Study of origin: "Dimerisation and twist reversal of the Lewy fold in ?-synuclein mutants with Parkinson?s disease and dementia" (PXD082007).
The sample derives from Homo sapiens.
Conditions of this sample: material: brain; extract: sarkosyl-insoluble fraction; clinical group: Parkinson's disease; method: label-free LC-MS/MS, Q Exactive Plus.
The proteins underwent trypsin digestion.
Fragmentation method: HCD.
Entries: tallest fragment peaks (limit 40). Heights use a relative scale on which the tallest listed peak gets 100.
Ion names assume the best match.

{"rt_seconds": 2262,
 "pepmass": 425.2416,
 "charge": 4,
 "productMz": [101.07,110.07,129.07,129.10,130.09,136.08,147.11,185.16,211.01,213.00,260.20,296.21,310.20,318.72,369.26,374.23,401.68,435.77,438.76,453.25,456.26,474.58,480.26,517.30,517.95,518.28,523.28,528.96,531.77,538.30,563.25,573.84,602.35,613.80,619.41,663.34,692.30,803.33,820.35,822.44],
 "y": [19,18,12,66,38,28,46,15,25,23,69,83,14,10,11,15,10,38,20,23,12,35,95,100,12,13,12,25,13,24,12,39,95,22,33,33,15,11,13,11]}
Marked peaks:
Imm-Q	101.07
Imm-H	110.07
y1-H2O+	129.10
y1-NH3+	130.09
Imm-Y	136.08
y1+	147.11
a2+	185.16
y2+	260.20
b5++	310.20
b3+	369.26
b6++	374.23
b7++	438.76
b11+++	480.26
b12+++	517.95
b12+++ isotope	518.28
y12+++	528.96
y8-NH3++	531.77
internal-YQRD	563.25
b5+	619.41
y6+	822.44
First choice: LVRLHQEYQRDLK
Assignment confidence: very high, 99%
PTMs: none; Molecular formula: C75H124N24O21; Theoretical neutral mass: 1696.9373 Da; Mass error: +0.0 ppm; Matched intensity: 47%; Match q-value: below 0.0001; Source protein: Nesprin-1 (SYNE1, Q8NF91); Protein's organism: Homo sapiens; Measured neutral mass: 1696.937 Da; Order not shown by the fragments: V2-R3, L4-H5, Y8-D11